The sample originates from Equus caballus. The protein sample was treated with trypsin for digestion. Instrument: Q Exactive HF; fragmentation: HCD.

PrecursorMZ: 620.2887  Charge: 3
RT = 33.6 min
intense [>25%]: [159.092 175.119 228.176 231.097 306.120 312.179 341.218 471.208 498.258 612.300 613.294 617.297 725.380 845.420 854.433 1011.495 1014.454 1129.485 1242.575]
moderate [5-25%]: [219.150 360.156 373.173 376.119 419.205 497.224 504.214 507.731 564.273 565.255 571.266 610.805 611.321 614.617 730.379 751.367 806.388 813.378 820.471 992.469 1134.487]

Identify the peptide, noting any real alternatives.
{"KEDMILDC[+57.0215]ELNWHR": "almost certain"}

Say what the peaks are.
175.119 → y1
312.179 → y2
498.258 → y3
612.300 → y4
725.380 → y5
854.433 → y6
1014.454 → y7
507.731 → y7(2+)
1129.485 → y8
565.255 → y8(2+)
1242.575 → y9
373.173 → b3
504.214 → b4
617.297 → b5
730.379 → b6
845.420 → b7
1134.487 → b9
419.205 → y6-NH3(2+)
614.617 → parent-NH3(3+)
360.156 → internal DMI
376.119 → internal EDM
159.092 → imm W

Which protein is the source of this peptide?
Izumo sperm-oocyte fusion 1 (IZUMO1, A0A3Q2KUM8), residues 175 to 188.

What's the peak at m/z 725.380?
The peak at m/z 725.380 is assigned to y5, which represents the last 5 residues (LNWHR), charge 1+.